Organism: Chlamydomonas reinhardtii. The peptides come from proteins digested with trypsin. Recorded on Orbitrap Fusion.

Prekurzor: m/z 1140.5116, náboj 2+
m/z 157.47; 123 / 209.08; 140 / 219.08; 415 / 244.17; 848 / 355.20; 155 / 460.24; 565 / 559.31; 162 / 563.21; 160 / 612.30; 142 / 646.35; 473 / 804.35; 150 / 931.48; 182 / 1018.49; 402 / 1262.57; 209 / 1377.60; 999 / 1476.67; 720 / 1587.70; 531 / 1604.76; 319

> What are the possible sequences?
M(+15.99)ATDQLQVDEDSGEVSVSEPK - 0.99

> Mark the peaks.
y2 = 244.17, y4 = 460.24, y5 = 559.31, y6 = 646.35, y9 = 931.48, y12 = 1262.57, y13 = 1377.60, y14 = 1476.67, b2 = 219.08, b5 = 563.21, b7 = 804.35, y3-H2O = 355.20, y15-NH3 = 1587.70, b6-CH4SO = 612.30

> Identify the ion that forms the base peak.
The ion observed at m/z 1377.60 is y13. It represents the last 13 residues (DEDSGEVSVSEPK), charge 1+.